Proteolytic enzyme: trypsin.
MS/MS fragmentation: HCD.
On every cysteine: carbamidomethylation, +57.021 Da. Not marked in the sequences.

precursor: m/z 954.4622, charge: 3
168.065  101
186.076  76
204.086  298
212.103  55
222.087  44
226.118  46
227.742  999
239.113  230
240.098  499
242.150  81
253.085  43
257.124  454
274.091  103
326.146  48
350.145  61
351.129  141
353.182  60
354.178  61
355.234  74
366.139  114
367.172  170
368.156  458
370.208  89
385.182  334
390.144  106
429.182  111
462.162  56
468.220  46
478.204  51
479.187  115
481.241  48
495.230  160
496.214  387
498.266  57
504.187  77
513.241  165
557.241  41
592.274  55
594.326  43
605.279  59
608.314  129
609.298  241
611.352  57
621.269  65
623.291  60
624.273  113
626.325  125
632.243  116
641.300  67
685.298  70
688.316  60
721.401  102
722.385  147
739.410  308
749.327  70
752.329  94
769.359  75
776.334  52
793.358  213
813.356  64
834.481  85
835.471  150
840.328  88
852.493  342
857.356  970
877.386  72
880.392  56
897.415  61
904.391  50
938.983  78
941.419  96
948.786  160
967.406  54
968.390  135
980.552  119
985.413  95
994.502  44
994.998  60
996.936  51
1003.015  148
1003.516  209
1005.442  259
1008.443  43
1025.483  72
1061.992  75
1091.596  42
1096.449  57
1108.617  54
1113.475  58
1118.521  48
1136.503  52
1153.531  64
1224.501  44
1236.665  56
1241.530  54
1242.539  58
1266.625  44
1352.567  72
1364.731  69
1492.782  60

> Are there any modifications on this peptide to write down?
Yes, it carries oxidation on M22.

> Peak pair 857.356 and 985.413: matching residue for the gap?
The difference is 128.057, which corresponds to glutamine (Q), residue mass 128.059.

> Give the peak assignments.
y2+ +M(+15.99)S 253.085, y3+ +H 390.144, y4+ +N 504.187, y5+ +Q 632.243, y7+ +PQ 857.356, y7++ 429.182, y8+ +Q 985.413, y9+ +Q 1113.475, y9++ 557.241, y10+ +Q 1241.530, y10++ 621.269, y11++ +Q 685.298, y12++ +Q 749.327, y13++ +Q 813.356, y14++ +Q 877.386, y15++ +Q 941.419, y16++ +Q 1005.442, y17++ +I 1061.992, y18++ +L 1118.521, b2+ +QQ 257.124, b3+ +Q 385.182, b4+ +Q 513.241, b5+ +L 626.325, b6+ +L 739.410, b7+ +I 852.493, b8+ +Q 980.552, b9+ +Q 1108.617, b10+ +Q 1236.665, b11+ +Q 1364.731, b12+ +Q 1492.782, y3-CH4SO+ 326.146, y7-CH4SO+ 793.358, y7-NH3+ 840.328, y8-H2O+ 967.406, y8-NH3+ 968.390, y9-NH3+ 1096.449, y10-NH3+ 1224.501, y11-NH3+ 1352.567, y16-NH3++ 996.936, b2-H2O+ 239.113, b2-NH3+ 240.098, b3-H2O+ 367.172, b3-NH3+ 368.156, b4-H2O+ 495.230, b4-NH3+ 496.214, b5-H2O+ 608.314, b5-NH3+ 609.298, b6-H2O+ 721.401, b6-NH3+ 722.385, b7-H2O+ 834.481, b7-NH3+ 835.471, precursor-NH3+++ 948.786, int(QP) 226.118, int(QL) 242.150, int(QQP) 354.178, int(QLL) 355.234, int(QQL) 370.208, int(PQQN) 468.220, int(QQQL) 498.266, int(PQQNH) 605.279, y10+ iso1 1242.539

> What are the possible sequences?
#1 QQQQLLIQQQQQQQQQPQQNHM(+15.99)S [firm]

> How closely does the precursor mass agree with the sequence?
Theoretical m/z = 954.4618, thus error = +0.5 ppm.

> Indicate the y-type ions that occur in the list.
y2, y3, y4, y5, y7, y8, y9, y10, y11, y12, y13, y14, y15, y16, y17 and y18.